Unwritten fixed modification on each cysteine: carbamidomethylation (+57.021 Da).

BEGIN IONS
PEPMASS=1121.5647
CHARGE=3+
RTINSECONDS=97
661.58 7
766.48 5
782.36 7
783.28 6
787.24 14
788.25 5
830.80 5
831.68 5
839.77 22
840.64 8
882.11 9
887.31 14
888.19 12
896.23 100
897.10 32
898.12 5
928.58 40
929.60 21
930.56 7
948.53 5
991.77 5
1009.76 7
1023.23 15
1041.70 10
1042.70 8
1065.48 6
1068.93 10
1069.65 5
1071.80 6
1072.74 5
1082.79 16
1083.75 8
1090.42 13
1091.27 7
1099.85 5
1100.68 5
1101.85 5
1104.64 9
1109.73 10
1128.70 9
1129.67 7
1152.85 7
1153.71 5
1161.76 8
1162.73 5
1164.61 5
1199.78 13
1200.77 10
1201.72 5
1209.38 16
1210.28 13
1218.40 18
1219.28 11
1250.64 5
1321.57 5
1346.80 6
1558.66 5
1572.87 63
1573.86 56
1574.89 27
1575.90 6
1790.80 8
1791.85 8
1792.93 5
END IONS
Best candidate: HHQTYVNNANAALENLPEFASLPVEELITK
Conf.: fairly high
PTMs: none
Calculated mass: 3361.6943 Da
Share of listed intensity explained: 59%
Bonds covered: 12 of 29
Peak assignments: b12++ = 661.58 | b6 = 766.48 | y14++ = 787.24 | b15++ = 839.77 | b16++ = 896.23 | y8 = 928.58 | y8 isotope = 929.60 | y9 = 1041.70 | y9 isotope = 1042.70 | b9 = 1065.48 | b19++ = 1082.79 | y10 = 1128.70 | y10 isotope = 1129.67 | y11 = 1199.78 | y11 isotope = 1200.77 | b22-H2O++ = 1209.38 | b22++ = 1218.40 | b11 = 1250.64 | b12 = 1321.57 | y12 = 1346.80 | b28++ = 1558.66 | y14 = 1572.87 | y14 isotope = 1573.86 | b16 = 1790.80 | b16 isotope = 1791.85

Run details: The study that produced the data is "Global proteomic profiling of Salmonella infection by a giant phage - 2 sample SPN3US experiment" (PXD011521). Proteins were subjected to digestion with trypsin. The experiment used LTQ Orbitrap Velos as its mass spectrometer. MS2 resolution: low (0.5 m/z tolerance).